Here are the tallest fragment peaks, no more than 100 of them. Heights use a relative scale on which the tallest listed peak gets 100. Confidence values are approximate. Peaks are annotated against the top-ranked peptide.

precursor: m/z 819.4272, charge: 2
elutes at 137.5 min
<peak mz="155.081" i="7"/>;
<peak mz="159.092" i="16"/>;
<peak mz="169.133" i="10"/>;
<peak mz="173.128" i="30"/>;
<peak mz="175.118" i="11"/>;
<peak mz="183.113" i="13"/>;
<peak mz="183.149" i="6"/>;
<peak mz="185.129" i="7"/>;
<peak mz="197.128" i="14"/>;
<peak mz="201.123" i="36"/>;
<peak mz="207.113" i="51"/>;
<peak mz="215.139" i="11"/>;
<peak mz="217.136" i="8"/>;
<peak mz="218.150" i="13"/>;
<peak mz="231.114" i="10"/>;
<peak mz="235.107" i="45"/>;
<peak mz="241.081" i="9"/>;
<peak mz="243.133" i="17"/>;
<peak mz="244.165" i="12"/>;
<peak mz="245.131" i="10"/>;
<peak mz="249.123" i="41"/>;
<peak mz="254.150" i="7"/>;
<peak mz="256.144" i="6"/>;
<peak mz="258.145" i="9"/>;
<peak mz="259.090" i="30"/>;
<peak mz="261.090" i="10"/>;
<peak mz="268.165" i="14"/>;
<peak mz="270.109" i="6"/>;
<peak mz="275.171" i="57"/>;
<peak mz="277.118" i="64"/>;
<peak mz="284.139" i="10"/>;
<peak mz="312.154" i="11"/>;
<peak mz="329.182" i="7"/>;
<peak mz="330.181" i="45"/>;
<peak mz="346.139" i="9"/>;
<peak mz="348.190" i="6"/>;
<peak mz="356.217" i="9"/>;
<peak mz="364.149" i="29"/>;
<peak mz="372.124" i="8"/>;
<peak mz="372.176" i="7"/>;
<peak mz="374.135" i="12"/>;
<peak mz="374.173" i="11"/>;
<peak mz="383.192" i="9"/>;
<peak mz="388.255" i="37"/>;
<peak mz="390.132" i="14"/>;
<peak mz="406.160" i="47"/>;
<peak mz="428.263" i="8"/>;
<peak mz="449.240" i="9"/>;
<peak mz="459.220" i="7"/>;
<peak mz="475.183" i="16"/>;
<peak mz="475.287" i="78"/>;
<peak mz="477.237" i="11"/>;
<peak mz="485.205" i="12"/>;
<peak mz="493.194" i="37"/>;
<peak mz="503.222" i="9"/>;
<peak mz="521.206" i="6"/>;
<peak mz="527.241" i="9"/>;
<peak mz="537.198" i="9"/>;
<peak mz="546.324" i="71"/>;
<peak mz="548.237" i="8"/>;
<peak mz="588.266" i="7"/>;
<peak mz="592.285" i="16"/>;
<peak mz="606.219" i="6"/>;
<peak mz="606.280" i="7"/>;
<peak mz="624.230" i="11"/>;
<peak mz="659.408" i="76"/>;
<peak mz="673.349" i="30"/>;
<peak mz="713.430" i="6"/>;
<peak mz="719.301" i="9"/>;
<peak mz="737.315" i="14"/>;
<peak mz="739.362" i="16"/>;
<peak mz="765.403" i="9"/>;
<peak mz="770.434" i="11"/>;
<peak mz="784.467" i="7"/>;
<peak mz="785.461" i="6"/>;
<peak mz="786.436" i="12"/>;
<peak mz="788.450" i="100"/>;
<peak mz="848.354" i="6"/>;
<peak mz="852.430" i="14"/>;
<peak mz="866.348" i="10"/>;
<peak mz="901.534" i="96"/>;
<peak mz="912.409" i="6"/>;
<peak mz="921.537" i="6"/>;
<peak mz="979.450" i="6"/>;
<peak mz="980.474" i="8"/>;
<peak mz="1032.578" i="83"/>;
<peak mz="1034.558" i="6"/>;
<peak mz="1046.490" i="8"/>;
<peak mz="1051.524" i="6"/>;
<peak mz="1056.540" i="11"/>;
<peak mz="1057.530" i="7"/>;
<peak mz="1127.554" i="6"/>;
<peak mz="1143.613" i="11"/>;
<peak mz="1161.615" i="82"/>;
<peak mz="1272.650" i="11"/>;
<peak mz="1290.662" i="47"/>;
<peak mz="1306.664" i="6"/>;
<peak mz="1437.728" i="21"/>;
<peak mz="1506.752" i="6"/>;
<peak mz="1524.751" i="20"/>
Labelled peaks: y2+ +AK (218.150); y3+ +G (275.171); y4+ +L (388.255); y5+ +S (475.287); y6+ +A (546.324); y7+ +L (659.408); y8+ +E (788.450); y9+ +L (901.534); y10+ +M (1032.578); y11+ +E (1161.615); y12+ +E (1290.662); y13+ +F (1437.728); y14+ +S (1524.751); b2+ +IS (201.123); b3+ +F (348.190); b4+ +E (477.237); b5+ +E (606.280); b6+ +M (737.315); b8+ +LE (979.450); y3-NH3+ (258.145); y8-H2O+ (770.434); y11-H2O+ (1143.613); y12-H2O+ (1272.650); y14-H2O+ (1506.752); b2-H2O+ (183.113); b3-H2O+ (330.181); b4-H2O+ (459.220); b5-H2O+ (588.266); b6-H2O+ (719.301); a2+ (173.128); a4+ (449.240); internal LA (185.129); internal SF-CO (207.113); internal LE-CO (215.139); internal ML-CO (217.136); internal SF (235.107); internal EE-H2O (241.081); internal LE (243.133); internal ML (245.131); internal FE-CO (249.123); internal EE (259.090); internal EM (261.090); internal FE (277.118); internal ASLG (329.182); internal SFE-H2O (346.139); internal LEL (356.217); internal SFE (364.149); internal EEM-H2O (372.124); internal EML (374.173); internal EEM (390.132); internal FEE (406.160); internal SFEE (493.194); internal FEEM (537.198)
Match: ISFEEMLELASLGAK
Estimated confidence: 99%
Formula: C73H120N16O24S; Calculated monoisotopic mass: 1636.8382 Da; Precursor error: +1.0 ppm; Intensity explained: 77%; Species: Ruegeria pomeroyi; Residues whose order the peaks leave open: A14-K15

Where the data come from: The study covers Alteromonas macleodii and Ruegeria pomeroyi DSS-3. Experimental condition: strain: DSS-3; material: cells; medium: glucose + acetate. Protease: trypsin. Instrument: Orbitrap Fusion.